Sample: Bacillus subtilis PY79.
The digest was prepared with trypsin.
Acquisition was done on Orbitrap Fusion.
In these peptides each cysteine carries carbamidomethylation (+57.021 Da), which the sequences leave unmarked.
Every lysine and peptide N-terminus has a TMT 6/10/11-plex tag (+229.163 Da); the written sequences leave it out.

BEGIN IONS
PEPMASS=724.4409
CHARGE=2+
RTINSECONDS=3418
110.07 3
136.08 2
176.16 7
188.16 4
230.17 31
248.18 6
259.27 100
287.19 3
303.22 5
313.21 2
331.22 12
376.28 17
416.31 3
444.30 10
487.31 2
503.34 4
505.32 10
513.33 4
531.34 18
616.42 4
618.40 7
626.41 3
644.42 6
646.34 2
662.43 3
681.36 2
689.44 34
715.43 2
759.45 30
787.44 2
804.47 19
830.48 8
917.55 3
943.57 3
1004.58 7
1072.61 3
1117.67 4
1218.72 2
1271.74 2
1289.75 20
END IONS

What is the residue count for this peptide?
The peptide has 9 residues.

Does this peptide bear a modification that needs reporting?
No, none.

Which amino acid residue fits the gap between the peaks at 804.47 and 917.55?
A gap of 113.08 fits leucine or isoleucine (L/I), residue mass 113.08.

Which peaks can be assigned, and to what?
mz,ion
376.28,y1 +K
505.32,y2 +E
618.40,y3 +I
689.44,y4 +A
804.47,y5 +D
917.55,y6 +I
1004.58,y7 +S
1117.67,y8 +L
331.22,b1 +T
444.30,b2 +L
531.34,b3 +S
644.42,b4 +I
759.45,b5 +D
830.48,b6 +A
943.57,b7 +I
1072.61,b8 +E
487.31,y2-H2O
787.44,y5-NH3
513.33,b3-H2O
626.41,b4-H2O
303.22,a1
416.31,a2
503.34,a3
616.42,a4
715.43,precursor-H2O²⁺
230.17,cleaved tag

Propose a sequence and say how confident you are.
TLSIDAIEK
Confidence: 99%
Other contenders: none close